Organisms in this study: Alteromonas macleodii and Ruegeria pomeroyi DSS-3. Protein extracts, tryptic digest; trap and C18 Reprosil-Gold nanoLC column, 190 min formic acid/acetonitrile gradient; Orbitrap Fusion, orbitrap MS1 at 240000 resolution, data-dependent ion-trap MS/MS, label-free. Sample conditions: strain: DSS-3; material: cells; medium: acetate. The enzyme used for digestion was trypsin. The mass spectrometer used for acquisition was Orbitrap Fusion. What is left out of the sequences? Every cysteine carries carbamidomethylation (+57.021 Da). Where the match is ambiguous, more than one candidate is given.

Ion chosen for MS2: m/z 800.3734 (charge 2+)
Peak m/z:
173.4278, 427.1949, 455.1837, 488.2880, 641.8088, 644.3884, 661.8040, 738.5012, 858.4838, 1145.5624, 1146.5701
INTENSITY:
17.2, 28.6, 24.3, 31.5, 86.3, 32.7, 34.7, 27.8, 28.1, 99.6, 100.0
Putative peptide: STEHGDDVDRPIMK
How sure: 0.90
PTMs: none
Molecular formula: C65H106N20O25S
Mass error: -2.3 ppm
Matched intensity: 91%
Bonds covered: 6 of 13
Protein match: Arginine--tRNA ligase (argS, Q5LQI6)
Taxon: Ruegeria pomeroyi
Neutral mass: 1598.732 Da
Order taken from the database: S1-E3, G5-D7, V8-D9, P11-I12, M13-K14
Labelled peaks:
488.29 → y(4)
644.39 → y(5)
858.48 → y(7)
1145.56 → y(10)
641.81 → y(11)²⁺
455.18 → b(4)
661.80 → b(12)²⁺
427.19 → a(4)
1146.57 → y(10) M+1